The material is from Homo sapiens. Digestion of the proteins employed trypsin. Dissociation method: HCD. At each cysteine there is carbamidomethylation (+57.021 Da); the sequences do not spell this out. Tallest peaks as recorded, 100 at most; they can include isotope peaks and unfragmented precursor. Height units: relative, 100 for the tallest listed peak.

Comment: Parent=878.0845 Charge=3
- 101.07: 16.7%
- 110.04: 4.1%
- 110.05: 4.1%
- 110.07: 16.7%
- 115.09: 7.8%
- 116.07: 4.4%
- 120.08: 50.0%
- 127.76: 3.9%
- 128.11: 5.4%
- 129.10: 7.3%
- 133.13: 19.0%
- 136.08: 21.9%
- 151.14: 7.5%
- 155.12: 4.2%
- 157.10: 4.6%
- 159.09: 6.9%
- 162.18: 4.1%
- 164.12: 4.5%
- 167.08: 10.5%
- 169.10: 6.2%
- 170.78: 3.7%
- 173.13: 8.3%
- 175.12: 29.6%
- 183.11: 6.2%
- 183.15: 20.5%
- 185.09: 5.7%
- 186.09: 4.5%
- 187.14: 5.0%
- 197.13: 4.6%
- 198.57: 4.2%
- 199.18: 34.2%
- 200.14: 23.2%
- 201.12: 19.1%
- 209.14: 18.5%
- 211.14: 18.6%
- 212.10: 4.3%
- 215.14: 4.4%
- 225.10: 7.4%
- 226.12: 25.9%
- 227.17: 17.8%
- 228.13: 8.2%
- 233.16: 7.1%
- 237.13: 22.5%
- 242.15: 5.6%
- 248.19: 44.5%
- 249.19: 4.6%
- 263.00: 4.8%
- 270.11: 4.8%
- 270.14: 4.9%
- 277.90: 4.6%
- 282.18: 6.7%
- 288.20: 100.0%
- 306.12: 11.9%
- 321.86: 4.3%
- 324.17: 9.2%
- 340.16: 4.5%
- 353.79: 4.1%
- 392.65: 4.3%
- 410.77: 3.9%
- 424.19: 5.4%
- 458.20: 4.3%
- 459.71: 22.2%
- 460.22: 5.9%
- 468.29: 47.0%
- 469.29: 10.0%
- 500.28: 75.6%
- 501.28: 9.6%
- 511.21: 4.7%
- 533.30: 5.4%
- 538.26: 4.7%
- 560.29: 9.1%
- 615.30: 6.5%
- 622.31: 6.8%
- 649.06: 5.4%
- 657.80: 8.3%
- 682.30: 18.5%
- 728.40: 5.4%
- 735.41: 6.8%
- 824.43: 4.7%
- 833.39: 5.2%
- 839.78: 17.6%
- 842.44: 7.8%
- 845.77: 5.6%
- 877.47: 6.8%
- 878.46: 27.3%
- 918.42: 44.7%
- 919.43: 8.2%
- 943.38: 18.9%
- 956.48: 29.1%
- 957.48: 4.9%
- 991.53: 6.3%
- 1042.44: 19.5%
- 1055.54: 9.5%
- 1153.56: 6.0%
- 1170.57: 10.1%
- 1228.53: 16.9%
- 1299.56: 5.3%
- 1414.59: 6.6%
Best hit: HVSHVGWDPQNGFDVNNLDPDLR with an M+1 precursor (prob. 0.90)
Mods: none
Molecular formula: C115H167N35O37
Calculated monoisotopic mass: 2630.2262 Da
Taxon: Homo sapiens
Measured neutral mass: 2631.232 Da (M+1 peak)
Residues whose order the peaks leave open: H1-V2, H4-V5, G6-D8, P9-G12, P20-D21
Ions assigned: 175.12 = y1, 288.20 = y2, 500.28 = y4, 615.30 = y5, 728.40 = y6, 842.44 = y7, 956.48 = y8, 1055.54 = y9, 1170.57 = y10, 237.13 = b2, 324.17 = b3, 560.29 = b5, 918.42 = b8, 459.71 = b8(2+), 657.80 = b12(2+), 824.43 = y7-H2O, 1153.56 = y10-NH3, 209.14 = a2, 129.10 = internal VG-CO, 157.10 = internal VG, 200.14 = internal NL-CO, 225.10 = internal SH, 226.12 = internal PQ, 228.13 = internal NL, 340.16 = internal PQN, 458.20 = internal VGWD, 101.07 = immonium Q, 110.07 = immonium H, 120.08 = immonium F, 159.09 = immonium W, 460.22 = b8(2+) M+1, 501.28 = y4 M+1, 919.43 = b8 M+1, 957.48 = y8 M+1